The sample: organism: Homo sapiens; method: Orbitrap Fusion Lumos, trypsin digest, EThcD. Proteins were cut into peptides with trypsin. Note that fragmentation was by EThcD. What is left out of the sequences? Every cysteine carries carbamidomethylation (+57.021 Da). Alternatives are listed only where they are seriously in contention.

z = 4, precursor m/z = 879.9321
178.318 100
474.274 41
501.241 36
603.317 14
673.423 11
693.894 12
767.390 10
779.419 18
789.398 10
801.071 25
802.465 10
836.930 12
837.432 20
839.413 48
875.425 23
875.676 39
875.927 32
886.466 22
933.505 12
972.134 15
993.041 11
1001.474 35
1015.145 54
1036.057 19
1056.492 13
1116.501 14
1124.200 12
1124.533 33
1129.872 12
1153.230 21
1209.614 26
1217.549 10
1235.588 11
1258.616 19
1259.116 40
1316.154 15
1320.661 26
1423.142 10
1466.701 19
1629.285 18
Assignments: y4 at 474.274, y8^2+ at 501.241, y5 at 603.317, c6 at 673.423, b21^3+ at 767.390, c14^2+ at 779.419, y6 at 789.398, b22^3+ at 801.071, c7 at 802.465, c15^2+ at 836.930, c15^2+ isotope at 837.432, b23^3+ at 839.413, prec-18^4+ at 875.425, prec-17^4+ at 875.676, prec-17^4+ isotope at 875.927, c16^2+ at 886.466, c8 at 933.505, b26^3+ at 972.134, y8 at 1001.474, b27^3+ at 1015.145, c19^2+ at 1036.057, y9 at 1116.501, b30^3+ at 1124.200, b30^3+ isotope at 1124.533, c30^3+ at 1129.872, c22^2+ at 1209.614, y10 at 1217.549, z22^2+ at 1235.588, b23^2+ at 1258.616, b23^2+ isotope at 1259.116, z25^2+ at 1423.142
Suggested sequence: IIKDVSEMDKVQPGDVLVSDMTDPDWEPVMK, 99%
Calculated monoisotopic mass: 3515.6874 Da | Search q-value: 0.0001